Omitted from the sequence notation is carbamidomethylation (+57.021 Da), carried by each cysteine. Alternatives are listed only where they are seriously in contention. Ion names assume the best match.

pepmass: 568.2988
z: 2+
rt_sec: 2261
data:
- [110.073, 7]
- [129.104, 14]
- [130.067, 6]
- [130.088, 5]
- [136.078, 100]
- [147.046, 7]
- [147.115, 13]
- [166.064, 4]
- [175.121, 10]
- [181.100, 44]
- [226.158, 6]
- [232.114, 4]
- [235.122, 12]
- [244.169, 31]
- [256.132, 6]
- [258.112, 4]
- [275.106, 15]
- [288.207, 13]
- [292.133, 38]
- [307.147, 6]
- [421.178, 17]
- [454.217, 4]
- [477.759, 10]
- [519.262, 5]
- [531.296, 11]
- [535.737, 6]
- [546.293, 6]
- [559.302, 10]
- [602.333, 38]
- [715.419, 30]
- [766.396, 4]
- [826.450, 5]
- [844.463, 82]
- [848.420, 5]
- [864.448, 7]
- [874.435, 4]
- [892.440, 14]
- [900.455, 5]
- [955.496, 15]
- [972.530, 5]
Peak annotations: y1 +R (175.121) | y2 +I (288.207) | y4 +NE (531.296) | y5 +A (602.333) | y6 +I (715.419) | y7 +E (844.463) | y8 +Q (972.530) | b2 +YQ (292.133) | b3 +E (421.178) | y7-18 (826.450) | y8-17 (955.496) | y8-18^2+ (477.759) | b2-17 (275.106) | int. QE (258.112) | imm. Y (136.078)
Putative IDs:
- YQEIANEIR | confident
Modifications: none | Calculated monoisotopic mass: 1134.5669 Da | Bond coverage: 7 of 8 | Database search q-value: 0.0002 | Protein: GntR family transcriptional regulator (RAK27_00780, A0AAW9JU21) | Protein positions: 4-12 | Organism: Carnobacterium maltaromaticum | Neutral mass: 1134.583 Da | Order not fixed by the main ion series: N6-E7

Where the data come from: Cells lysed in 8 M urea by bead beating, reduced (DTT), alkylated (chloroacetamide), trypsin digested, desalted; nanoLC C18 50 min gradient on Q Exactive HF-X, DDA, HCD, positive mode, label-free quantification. Sample conditions: material: bacterial cells; medium: meat simulation medium; time: exponential growth phase. The digestion used trypsin. Instrument = Q Exactive HF-X; fragmentation = HCD.